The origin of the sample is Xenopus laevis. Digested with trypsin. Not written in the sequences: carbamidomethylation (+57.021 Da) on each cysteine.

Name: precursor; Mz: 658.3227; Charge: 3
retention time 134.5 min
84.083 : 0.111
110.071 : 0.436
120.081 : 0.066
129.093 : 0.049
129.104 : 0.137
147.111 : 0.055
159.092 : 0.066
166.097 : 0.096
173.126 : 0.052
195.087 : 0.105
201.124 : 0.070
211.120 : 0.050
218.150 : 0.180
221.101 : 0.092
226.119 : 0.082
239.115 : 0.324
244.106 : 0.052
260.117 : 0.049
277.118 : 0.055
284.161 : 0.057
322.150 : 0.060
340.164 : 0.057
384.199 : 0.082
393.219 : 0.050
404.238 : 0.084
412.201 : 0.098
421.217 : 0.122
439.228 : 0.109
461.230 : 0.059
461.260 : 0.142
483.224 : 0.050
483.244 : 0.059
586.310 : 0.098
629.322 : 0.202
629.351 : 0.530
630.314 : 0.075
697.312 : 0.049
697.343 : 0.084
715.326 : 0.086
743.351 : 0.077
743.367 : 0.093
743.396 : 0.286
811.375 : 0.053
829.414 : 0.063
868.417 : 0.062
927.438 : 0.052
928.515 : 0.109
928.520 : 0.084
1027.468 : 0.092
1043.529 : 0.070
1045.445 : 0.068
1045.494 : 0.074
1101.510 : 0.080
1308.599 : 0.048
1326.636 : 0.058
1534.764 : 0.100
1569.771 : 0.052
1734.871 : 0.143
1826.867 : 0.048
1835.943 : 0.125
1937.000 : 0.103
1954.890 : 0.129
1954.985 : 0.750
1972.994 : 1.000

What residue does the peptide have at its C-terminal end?
The residue is lysine (K).

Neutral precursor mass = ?
Mass (neutral) 1971.946 Da, computed as (m/z − 1.00728) × 3.

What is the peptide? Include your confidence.
1. HTTVFENTDGKNPAGWAK (confidence 0.99)

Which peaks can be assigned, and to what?
84.083  immonium K-NH3
110.071  immonium H
120.081  immonium F
129.104  y1-H2O
147.111  y1
159.092  immonium W
201.124  y2-NH3
211.120  a2
218.150  y2
221.101  b2-H2O
226.119  int(PAG)
239.115  b2
277.118  int(FE)
322.150  b3-H2O
340.164  b3
404.238  y3
412.201  int(PAGW)
421.217  b4-H2O
439.228  b4
461.260  y4
483.244  int(PAGWA)
586.310  b5
629.351  y6
697.343  b6-H2O
715.326  b6
743.396  y7
811.375  b7-H2O
829.414  b7
928.515  y9
1027.468  b9-H2O
1043.529  y10
1045.445  b9
1326.636  b12-H2O
1534.764  y14
1569.771  b15
1734.871  y16
1826.867  b17
1835.943  y17
1972.994  prec

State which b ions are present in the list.
b2, b3, b4, b5, b6, b7, b9, b15 and b17.

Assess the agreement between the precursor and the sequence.
Calculation gives m/z 658.3219, hence an error of +1.2 ppm.

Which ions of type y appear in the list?
y1, y2, y3, y4, y6, y7, y9, y10, y14, y16 and y17.